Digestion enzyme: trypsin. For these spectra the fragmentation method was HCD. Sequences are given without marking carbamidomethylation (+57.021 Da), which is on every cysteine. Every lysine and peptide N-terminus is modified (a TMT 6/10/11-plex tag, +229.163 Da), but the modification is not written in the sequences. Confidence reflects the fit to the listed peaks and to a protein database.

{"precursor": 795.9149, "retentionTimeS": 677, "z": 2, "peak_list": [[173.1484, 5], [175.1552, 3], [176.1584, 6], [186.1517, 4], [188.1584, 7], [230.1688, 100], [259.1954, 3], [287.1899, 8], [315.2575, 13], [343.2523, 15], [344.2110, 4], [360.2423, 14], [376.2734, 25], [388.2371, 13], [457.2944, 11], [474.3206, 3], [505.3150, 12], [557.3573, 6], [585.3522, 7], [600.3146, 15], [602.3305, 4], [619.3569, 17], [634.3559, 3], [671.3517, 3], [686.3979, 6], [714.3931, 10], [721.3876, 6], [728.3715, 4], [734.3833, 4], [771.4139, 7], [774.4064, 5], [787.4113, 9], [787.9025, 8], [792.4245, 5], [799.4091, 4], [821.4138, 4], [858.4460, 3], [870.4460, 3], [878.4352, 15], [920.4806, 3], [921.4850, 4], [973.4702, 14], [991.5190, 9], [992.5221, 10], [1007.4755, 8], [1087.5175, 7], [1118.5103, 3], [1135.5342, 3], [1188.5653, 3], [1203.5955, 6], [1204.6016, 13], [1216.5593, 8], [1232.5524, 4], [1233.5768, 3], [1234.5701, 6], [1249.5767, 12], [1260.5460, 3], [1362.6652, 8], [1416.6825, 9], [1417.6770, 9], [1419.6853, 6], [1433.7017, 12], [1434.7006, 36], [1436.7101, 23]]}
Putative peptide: GTPDAGAASEEK
Reliability: 99%
Modifications: only the fixed ones
Elemental formula: C61[13C]8H113N15[15N]2O25
Neutral mass: 1589.815 Da
Order taken from the database: P3-D4
Fragment annotation: 376.27 [y1], 505.32 [y2], 634.36 [y3], 721.39 [y4], 792.42 [y5], 920.48 [y7], 991.52 [y8], 1203.60 [y10], 287.19 [b1], 388.24 [b2], 600.31 [b4], 671.35 [b5], 728.37 [b6], 799.41 [b7], 870.45 [b8], 774.41 [y5-H2O], 259.20 [a1], 360.24 [a2], 457.29 [a3], 771.41 [a7], 787.41 [precursor-NH3²⁺], 230.17 [whole tag], 921.49 [y7+i], 992.52 [y8+i]